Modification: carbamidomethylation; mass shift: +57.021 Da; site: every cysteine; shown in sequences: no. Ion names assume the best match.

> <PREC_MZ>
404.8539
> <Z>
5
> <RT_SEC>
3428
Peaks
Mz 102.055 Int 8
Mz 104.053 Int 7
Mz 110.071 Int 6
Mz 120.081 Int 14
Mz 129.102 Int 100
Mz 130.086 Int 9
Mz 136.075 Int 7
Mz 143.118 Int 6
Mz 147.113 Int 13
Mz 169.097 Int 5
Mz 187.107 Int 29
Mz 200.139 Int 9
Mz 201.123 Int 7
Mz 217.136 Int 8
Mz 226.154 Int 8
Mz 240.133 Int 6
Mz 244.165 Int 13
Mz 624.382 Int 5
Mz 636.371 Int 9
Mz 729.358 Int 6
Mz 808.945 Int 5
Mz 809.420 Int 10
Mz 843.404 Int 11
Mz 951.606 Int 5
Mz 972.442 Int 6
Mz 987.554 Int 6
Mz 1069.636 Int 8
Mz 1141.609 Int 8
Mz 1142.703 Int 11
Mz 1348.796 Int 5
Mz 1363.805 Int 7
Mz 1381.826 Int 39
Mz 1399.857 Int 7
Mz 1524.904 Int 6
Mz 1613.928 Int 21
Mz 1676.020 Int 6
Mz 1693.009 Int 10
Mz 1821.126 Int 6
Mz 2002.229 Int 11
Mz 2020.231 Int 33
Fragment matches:
129.102 → y1-H2O
130.086 → y1-NH3
147.113 → y1
200.139 → b2
226.154 → y2-H2O
244.165 → y2
624.382 → b7
951.606 → b10
1069.636 → y11
1676.020 → b18
1693.009 → y18
2020.231 → precursor
Sequence: AKKPAGAAKKPKKATGAATPK (0.90)
Chemical formula: C90H162N28O24
Calculated mass: 2019.2317 Da
Precursor error: +0.7 ppm
Explained intensity: 44%
Bond coverage: 7 of 20

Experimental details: Sampled organism(s): Mus musculus. Proteolytic digestion was not part of the sample preparation. The peptides were measured on Q Exactive.